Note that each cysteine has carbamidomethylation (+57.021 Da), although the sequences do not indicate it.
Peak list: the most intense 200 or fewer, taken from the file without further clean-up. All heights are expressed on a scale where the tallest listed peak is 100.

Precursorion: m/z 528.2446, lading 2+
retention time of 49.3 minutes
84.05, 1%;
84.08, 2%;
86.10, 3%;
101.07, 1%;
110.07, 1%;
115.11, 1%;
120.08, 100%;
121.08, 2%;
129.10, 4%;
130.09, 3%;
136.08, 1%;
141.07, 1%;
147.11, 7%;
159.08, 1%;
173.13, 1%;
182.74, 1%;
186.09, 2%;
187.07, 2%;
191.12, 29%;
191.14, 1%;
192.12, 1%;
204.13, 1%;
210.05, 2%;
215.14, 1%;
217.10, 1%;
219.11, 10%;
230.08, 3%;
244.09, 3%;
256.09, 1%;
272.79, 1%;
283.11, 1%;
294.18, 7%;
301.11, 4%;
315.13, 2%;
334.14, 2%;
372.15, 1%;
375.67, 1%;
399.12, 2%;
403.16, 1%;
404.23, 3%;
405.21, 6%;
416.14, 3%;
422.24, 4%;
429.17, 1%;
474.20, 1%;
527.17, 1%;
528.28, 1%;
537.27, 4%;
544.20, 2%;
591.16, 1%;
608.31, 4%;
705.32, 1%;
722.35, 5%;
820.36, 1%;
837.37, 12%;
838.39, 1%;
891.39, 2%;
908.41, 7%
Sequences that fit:
1) FADNADQFK	99%
Molecular formula: C47H66N12O16
Monoisotopic mass: 1054.4720 Da
Mass error: +2.5 ppm
Share of listed intensity explained: 90%
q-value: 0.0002
Protein: VWFA domain-containing protein (CELE_T19D12.4, O76836)
Protein positions: 240-248
Measured neutral mass: 1054.475 Da
Order not fixed by the main ion series: none
Fragment ions: immonium F 120.08, a2 191.12, y7 837.37, b2 219.11, y2 294.18, y1 147.11, y8 908.41, y3-NH3 405.21, y6 722.35, int(ADN) 301.11, y3 422.24, y1-H2O 129.10, y4 537.27, y5 608.31, y3-H2O 404.23, int(DNAD) 416.14, int(DN) 230.08, y1-NH3 130.09, int(DQ) 244.09, int(ADQ) 315.13, b3 334.14, immonium K-NH3 84.08, int(NA) 186.09, immonium F M+1 121.08, int(AD) 187.07, y8-NH3 891.39, immonium Q 101.07, int(NADQ) 429.17, y7-NH3 820.36, a2 M+1 192.12, int(AD-CO) 159.08, y6-NH3 705.32, int(ADNA) 372.15, immonium Q-NH3 84.05

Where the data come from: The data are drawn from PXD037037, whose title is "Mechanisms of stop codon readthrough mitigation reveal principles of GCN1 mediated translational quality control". Organisms in this study: Caenorhabditis elegans and Homo sapiens. Digestion of the proteins employed trypsin. Acquisition: HCD on Q Exactive HF.